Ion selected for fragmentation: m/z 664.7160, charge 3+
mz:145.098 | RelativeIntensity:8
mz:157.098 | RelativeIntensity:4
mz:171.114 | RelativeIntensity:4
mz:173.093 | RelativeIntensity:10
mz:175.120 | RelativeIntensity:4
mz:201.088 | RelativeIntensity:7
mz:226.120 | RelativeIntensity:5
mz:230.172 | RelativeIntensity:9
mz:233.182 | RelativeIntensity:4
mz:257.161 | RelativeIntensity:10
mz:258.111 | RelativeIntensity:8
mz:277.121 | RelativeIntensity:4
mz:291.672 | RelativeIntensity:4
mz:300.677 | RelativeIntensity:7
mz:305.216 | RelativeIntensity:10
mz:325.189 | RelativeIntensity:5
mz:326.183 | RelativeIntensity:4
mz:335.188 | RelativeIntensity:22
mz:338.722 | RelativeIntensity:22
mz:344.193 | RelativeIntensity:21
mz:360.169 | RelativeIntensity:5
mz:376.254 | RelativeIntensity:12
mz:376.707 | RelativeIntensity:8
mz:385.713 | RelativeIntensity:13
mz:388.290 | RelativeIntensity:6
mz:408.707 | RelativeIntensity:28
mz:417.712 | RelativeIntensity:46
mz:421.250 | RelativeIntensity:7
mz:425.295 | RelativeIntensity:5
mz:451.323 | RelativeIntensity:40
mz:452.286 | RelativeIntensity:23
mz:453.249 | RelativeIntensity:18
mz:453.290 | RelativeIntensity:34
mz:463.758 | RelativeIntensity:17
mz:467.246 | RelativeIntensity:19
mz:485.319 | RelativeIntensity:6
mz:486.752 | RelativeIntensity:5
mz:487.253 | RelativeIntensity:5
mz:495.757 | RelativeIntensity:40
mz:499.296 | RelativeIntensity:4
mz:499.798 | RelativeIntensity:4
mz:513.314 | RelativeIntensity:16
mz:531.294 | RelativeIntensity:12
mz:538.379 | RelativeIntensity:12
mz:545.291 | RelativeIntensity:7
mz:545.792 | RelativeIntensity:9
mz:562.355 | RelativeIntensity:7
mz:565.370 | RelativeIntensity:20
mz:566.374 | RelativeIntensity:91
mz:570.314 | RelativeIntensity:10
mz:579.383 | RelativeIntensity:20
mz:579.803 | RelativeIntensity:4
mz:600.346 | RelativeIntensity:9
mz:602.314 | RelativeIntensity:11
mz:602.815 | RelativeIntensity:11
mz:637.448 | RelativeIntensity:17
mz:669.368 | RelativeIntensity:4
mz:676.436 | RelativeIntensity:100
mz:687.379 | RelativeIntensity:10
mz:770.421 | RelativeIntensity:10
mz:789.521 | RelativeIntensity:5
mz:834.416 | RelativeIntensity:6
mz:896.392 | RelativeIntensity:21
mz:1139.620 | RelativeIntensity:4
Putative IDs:
- [+304.2071]-AHSSM[+15.9949]VGVNLPQK[+304.2071] [99%]
PTMs: a TMTpro tag on the N-terminus, oxidation on M5 and a TMTpro tag on K13 | Theoretical neutral mass: 1991.1119 Da | Precursor error: +7.1 ppm | Cleavages seen: 12 of 12 | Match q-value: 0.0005 | Source protein: Phosphoglycerate kinase 1 (Pgk1, P09411) | Taxon: Mus musculus | Precursor neutral mass: 1991.126 Da
Labelled peaks: y3 at 676.44 | b5²⁺ at 417.71 | y1 at 451.32 | b7²⁺ at 495.76 | b5-H2O²⁺ at 408.71 | y5²⁺ at 452.29 | b4-H2O²⁺ at 335.19 | y3²⁺ at 338.72 | b4²⁺ at 344.19 | y2 at 579.38 | b6²⁺ at 467.25 | NLPQ internal at 453.25 | b2 at 513.31 | b1 at 376.25 | b9²⁺ M+1 at 602.82 | b9²⁺ at 602.31 | b5-CH4SO at 770.42 | b4 at 687.38 | b2²⁺ at 257.16 | whole tag at 305.22 | b3 at 600.35 | b8²⁺ M+1 at 545.79 | b8²⁺ at 545.29 | b3²⁺ at 300.68 | y2-NH3 at 562.36 | b5 at 834.42 | a2 at 485.32 | y4 at 789.52 | PQ internal at 226.12 | b7-H2O²⁺ M+1 at 487.25 | b7-H2O²⁺ at 486.75 | NLP internal at 325.19 | VG internal at 157.10 | b9-CH4SO at 1139.62 | b3-H2O²⁺ at 291.67 | b4-H2O at 669.37

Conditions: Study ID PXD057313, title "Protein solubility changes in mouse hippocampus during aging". Organism(s): Mus musculus. Experimental condition: run type: fraction series; material: hippocampus; fraction: 9. The digestion used trypsin. Acquisition details: instrument Orbitrap Exploris 480, fragmentation HCD.